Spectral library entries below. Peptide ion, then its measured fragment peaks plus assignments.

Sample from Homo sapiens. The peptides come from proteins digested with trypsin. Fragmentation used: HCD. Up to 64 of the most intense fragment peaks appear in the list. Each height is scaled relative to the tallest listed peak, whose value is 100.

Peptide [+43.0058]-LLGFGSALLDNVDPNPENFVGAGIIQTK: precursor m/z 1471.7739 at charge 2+
226.1192	6	?
230.1137	6	internal-QT
265.1501	6	?
270.1813	11	b2
300.3975	6	?
301.8463	7	?
327.2026	37	b3
358.2085	9	y3-H2O
359.1990	6	y3-NH3
375.2057	9	internal-LGFG
376.2190	28	y3
469.7950	7	?
474.2736	11	b4
489.3026	32	y4
515.2592	10	?
531.2930	12	b5
600.3158	13	b6-H2O
628.3501	9	?
646.3555	8	?
659.4102	39	y6
671.3490	47	b7-H2O
689.3652	12	b7
699.0775	7	?
787.4683	81	y8
802.4510	15	b8
886.5396	10	y9
887.5445	10	y9 13C
1033.5829	10	?
1087.5898	11	?
1243.6711	24	b12
1283.1783	10	?
1337.9371	13	?
1338.6970	15	?
1373.7235	46	?
1374.7590	26	?
1584.8459	77	y15
1585.8259	100	?
1699.8700	38	y16
1700.8455	38	?
2027.9983	24	y19
Conf.: almost certain

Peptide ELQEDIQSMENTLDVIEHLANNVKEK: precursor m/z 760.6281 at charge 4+
101.0713	77	immonium Q
102.0554	39	a1
104.0530	55	immonium M
110.0714	29	immonium H
120.0808	100	?
129.0659	18	?
129.1021	50	y1-H2O
136.0756	51	?
143.0810	22	?
171.1130	20	?
175.1186	21	?
191.0845	20	?
197.1281	48	?
201.1226	36	?
215.1385	60	a2
216.0983	18	internal-QS
221.1277	60	?
225.1230	47	b2-H2O
241.0813	23	?
242.1490	32	internal-LQ
243.1331	18	b2
249.1222	24	?
258.1086	25	internal-QE
262.1506	17	?
276.1543	19	y2
353.1811	66	b3-H2O
356.1074	20	?
373.1345	26	internal-QED
404.2498	26	y3
441.1991	20	?
486.2156	20	internal-LQED
492.2400	28	?
597.2498	40	b5-H2O
615.2603	41	b5
647.8567	19	y11 2+
697.3818	44	y12 2+
708.3120	100	?
710.3300	27	b6-H2O
728.3442	25	b6
742.3947	36	?
754.9100	52	y13 2+
755.4069	54	y13 2+ 13C
802.4467	38	y7
803.4355	18	?
807.3813	38	?
811.4489	45	y14 2+
861.9776	33	y15 2+
894.4059	19	?
910.4719	21	y16-NH3 2+
915.5102	21	y8
918.9924	78	y16 2+
925.4089	21	b8-H2O
954.4398	19	?
974.5169	24	y17-H2O 2+
975.0063	42	y17-NH3 2+
983.5171	56	y17 2+
1049.0225	19	y18 2+
1049.5278	29	y18 2+ 13C
1052.5721	24	y9
1084.0294	20	y19-NH3 2+
1084.5334	36	y19-NH3 2+ 13C
1092.5442	60	y19 2+
1140.5098	27	?
1181.6279	33	y10
Conf.: almost certain